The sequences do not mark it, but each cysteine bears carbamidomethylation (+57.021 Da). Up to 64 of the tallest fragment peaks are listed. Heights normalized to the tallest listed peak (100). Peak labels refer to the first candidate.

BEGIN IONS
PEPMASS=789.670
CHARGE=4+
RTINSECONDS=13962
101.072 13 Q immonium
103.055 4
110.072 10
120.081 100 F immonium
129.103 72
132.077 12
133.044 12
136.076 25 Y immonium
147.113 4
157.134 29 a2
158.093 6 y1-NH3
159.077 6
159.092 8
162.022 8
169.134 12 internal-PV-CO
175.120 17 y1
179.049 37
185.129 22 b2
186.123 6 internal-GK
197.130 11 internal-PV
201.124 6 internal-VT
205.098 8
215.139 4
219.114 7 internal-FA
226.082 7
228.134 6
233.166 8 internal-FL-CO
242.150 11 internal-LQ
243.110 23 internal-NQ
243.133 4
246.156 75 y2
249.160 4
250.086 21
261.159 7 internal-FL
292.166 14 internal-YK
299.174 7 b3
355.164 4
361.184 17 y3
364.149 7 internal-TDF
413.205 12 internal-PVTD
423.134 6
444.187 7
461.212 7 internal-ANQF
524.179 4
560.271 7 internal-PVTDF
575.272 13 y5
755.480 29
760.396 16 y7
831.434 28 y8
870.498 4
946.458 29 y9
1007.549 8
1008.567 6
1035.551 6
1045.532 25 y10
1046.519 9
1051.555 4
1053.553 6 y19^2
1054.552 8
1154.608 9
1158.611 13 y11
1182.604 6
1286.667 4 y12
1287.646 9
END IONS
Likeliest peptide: LANQFAIYKPVTDFFLQLVDAGKVDDAR at M+1 (prob. 90%)
Mods: none
Monoisotopic mass: 3153.6499 Da
Share of listed intensity explained: 63%
Protein match: Leucine-rich PPR motif-containing protein, mitochondrial (LRPPRC, P42704)
Protein positions: 1244-1271
Precursor neutral mass: 3154.651 Da (M+1 peak)

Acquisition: The origin of the sample is Homo sapiens. Sample conditions: strain: ZR-75-1; material: cultured breast cancer cells; health: breast carcinoma cell line; method: label-free LC-MS/MS, Q Exactive. The proteins were cleaved with trypsin. Fragmented by HCD.